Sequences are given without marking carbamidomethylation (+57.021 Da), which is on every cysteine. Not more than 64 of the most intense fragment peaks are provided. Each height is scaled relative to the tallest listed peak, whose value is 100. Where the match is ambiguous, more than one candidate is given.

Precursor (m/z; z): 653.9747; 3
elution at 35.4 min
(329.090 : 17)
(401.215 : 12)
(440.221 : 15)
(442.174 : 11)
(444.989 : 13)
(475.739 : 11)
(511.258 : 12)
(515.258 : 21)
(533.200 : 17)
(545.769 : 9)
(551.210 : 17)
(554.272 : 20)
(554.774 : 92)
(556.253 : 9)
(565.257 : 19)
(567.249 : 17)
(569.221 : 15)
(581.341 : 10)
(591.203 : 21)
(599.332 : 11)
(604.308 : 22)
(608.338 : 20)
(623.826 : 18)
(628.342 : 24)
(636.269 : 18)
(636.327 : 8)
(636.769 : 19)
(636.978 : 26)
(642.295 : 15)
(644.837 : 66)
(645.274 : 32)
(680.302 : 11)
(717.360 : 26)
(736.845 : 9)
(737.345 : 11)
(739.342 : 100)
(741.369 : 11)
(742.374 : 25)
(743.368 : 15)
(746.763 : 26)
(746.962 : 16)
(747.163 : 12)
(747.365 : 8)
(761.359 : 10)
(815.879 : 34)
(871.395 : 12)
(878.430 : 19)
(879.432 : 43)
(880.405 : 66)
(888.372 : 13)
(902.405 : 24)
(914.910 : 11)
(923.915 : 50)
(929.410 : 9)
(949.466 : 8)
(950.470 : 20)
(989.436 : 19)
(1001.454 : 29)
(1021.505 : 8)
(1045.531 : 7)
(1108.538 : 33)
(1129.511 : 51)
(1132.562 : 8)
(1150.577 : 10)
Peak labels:
| m/z | ion |
|---|---|
| 401.215 | y(3) |
| 515.258 | y(4) |
| 628.342 | y(5) |
| 680.302 | y(11)^2+ |
| 736.845 | y(12)^2+ |
| 737.345 | y(12)^2+ 13C |
| 815.879 | y(14)^2+ |
| 871.395 | y(15)-18^2+ |
| 878.430 | y(7) |
| 880.405 | y(15)^2+ |
| 914.910 | y(16)-18^2+ |
| 923.915 | y(16)^2+ |
Rank 1: ISEGTICYTGDILNPER + a sodium ion in place of a proton (+21.982 Da) (site open)
How sure: high
From protein: Pyruvate carboxylase (pycA, A0A0H3JRU9)
Protein positions: 669-685
Taxon: Staphylococcus aureus
Neutral mass: 1958.902 Da

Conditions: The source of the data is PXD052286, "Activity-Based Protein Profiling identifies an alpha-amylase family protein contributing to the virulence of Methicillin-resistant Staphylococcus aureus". Source organism: Staphylococcus aureus. Sample conditions: strain: USA300 JE2; material: cells; medium: tryptic soy agar with 100 mM MgCl2; time: 24 h growth; extract: streptavidin enrichment of probe-labelled proteins. Peptides were generated by digestion with trypsin. Tandem mass spectra were obtained on LTQ Orbitrap by means of CID fragmentation.